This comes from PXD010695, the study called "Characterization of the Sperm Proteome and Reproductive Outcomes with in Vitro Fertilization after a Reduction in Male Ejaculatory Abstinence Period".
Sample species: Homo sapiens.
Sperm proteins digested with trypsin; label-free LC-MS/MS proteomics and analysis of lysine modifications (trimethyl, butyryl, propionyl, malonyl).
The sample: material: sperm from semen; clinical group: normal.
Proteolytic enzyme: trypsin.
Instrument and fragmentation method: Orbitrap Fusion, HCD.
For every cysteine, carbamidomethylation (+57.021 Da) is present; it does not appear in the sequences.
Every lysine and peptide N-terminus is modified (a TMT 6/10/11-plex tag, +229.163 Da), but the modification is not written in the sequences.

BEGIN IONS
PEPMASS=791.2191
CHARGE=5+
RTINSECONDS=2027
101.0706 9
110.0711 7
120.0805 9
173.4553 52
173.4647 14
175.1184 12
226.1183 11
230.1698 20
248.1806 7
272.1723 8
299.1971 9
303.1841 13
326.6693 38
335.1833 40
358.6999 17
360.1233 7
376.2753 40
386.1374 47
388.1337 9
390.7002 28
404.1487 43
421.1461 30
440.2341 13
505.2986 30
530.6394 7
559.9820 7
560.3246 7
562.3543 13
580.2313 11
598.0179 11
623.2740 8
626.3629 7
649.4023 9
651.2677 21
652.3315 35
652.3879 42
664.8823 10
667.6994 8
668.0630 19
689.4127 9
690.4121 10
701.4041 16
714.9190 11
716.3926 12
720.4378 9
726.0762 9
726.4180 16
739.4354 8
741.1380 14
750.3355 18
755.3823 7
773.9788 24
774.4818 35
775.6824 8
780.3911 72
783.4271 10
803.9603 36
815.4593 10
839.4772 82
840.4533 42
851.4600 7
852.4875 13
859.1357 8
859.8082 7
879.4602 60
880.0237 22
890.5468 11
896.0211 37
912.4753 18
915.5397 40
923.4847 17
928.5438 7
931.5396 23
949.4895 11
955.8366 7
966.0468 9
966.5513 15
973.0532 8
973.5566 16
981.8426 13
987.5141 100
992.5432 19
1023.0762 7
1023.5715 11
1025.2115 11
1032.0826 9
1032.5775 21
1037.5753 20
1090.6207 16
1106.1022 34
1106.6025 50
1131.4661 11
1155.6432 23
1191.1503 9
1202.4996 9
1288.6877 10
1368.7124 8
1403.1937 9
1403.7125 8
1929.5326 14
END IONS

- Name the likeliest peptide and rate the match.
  {"FQM(ox)QVLPQCGHAVHEDAPDKVAEAVATFLIR": "99%"}

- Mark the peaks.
  987.5141	y25 3+
780.3911	b4
879.4602	b5
1106.6025	y18 2+ M+1
915.5397	y15 2+
774.4818	y12 2+ M+1
652.3315	b3
1106.1022	y18 2+
505.2986	b2
773.9788	y12 2+
1155.6432	y19 2+
880.0237	y14 2+
651.2677	PQCGHA internal
230.1698	whole tag
1037.5753	y17 2+
992.5432	b6
912.4753	y23 3+
1090.6207	y10
973.5566	y16 2+ M+1
716.3926	b4-CH4SO
175.1184	y1
890.5468	y8
1025.2115	y26 3+
580.2313	PQCGH internal
815.4593	b5-CH4SO
120.0805	immonium F
720.4378	y6
649.4023	y5
1191.1503	y20 2+
101.0706	immonium Q
859.1357	y22 3+
973.0532	y16 2+
928.5438	b6-CH4SO
110.0711	immonium H
851.4600	a5